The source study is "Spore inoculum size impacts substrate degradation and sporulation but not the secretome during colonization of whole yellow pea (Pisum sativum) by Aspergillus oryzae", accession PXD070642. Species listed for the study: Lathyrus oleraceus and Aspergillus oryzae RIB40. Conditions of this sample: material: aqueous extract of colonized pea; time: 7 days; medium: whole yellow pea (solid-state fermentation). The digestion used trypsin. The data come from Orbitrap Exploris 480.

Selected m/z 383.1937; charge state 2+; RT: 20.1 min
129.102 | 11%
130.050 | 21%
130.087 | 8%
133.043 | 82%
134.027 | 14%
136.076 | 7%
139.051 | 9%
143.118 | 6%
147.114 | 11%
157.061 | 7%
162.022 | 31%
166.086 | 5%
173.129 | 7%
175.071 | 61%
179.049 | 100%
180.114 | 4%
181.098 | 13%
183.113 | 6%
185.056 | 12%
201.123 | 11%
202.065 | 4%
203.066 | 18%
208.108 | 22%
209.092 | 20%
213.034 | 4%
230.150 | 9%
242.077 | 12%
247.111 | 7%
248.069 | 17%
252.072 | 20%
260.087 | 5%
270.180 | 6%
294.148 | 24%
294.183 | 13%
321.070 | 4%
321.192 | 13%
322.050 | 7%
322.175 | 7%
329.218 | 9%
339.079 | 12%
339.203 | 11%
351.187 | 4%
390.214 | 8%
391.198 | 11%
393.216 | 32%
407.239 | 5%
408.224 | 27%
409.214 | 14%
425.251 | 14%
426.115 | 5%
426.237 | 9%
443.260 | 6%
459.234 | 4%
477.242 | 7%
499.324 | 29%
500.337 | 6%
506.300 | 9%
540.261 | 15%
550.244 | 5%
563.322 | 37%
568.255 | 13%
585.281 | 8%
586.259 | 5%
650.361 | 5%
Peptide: DSGLVM(ox)K (firm)
PTMs: oxidation on M6; Molecular formula: C31H56N8O12S; Intensity explained: 31%; Bond coverage: 5 of 6; Taxon: Aspergillus oryzae; Residues the ladder does not order: D1-S2
Peak annotations:
129.102 | 11% y1-H2O
130.050 | 21% ?
130.087 | 8% y1-NH3
133.043 | 82% ?
134.027 | 14% ?
136.076 | 7% ?
139.051 | 9% ?
143.118 | 6% ?
147.114 | 11% y1
157.061 | 7% ?
162.022 | 31% ?
166.086 | 5% ?
173.129 | 7% ?
175.071 | 61% a2
179.049 | 100% ?
180.114 | 4% ?
181.098 | 13% ?
183.113 | 6% ?
185.056 | 12% b2-H2O
201.123 | 11% ?
202.065 | 4% ?
203.066 | 18% b2
208.108 | 22% ?
209.092 | 20% ?
213.034 | 4% ?
230.150 | 9% y2-CH4SO
242.077 | 12% b3-H2O
247.111 | 7% ?
248.069 | 17% ?
252.072 | 20% ?
260.087 | 5% b3
270.180 | 6% internal-GLV
294.148 | 24% y2
294.183 | 13% ?
321.070 | 4% ?
321.192 | 13% ?
322.050 | 7% ?
322.175 | 7% ?
329.218 | 9% y3-CH4SO
339.079 | 12% ?
339.203 | 11% ?
351.187 | 4% ?
390.214 | 8% ?
391.198 | 11% ?
393.216 | 32% y3
407.239 | 5% ?
408.224 | 27% ?
409.214 | 14% ?
425.251 | 14% ?
426.115 | 5% ?
426.237 | 9% ?
443.260 | 6% ?
459.234 | 4% ?
477.242 | 7% ?
499.324 | 29% y5-CH4SO
500.337 | 6% ?
506.300 | 9% y4
540.261 | 15% ?
550.244 | 5% ?
563.322 | 37% y5
568.255 | 13% ?
585.281 | 8% ?
586.259 | 5% ?
650.361 | 5% ?